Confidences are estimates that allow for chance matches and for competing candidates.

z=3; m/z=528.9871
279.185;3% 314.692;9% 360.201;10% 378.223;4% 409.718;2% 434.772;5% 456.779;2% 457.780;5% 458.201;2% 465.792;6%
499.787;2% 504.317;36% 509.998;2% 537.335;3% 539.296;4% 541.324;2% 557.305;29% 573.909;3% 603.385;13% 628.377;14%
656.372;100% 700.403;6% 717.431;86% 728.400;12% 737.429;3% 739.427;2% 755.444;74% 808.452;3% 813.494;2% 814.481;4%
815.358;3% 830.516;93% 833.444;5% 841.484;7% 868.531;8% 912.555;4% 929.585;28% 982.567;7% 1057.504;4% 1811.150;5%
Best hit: RGEK[hydroxyisobutyryl]VVINVPIFK (confidence 0.90)
Molecular formula: C74H125N19O19 | Monoisotopic mass: 1583.9399 Da | Explained intensity: 85% | Bonds covered: 6 of 12 | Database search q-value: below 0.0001 | Source protein: Glutamate--cysteine ligase catalytic subunit (Gclc, P97494) | Protein positions: 197-209 | Observed mass: 1583.939 Da | Stretches of unproven order: R1-K4, P10-K13
Fragment matches: 378.223: b6 2+, 434.772: b7 2+, 456.779: y8-NH3 2+, 504.317: y4, 539.296: b4-H2O, 541.324: b9 2+, 557.305: b4, 603.385: y5, 628.377: a5, 656.372: b5, 700.403: y6-NH3, 717.431: y6, 737.429: b6-H2O, 755.444: b6, 813.494: y7-NH3, 830.516: y7, 868.531: b7, 912.555: y8-NH3, 929.585: y8, 982.567: b8

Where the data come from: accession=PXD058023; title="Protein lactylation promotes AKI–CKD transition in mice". Taxon: Mus musculus. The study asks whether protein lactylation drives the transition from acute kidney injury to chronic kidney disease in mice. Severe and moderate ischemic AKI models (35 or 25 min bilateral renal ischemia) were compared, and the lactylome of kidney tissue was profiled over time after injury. Experimental condition: material: kidney. The proteins underwent trypsin digestion. These spectra were measured on timsTOF Pro. Processing: isotope clusters collapsed and converted to charge 1; other peaks left as measured.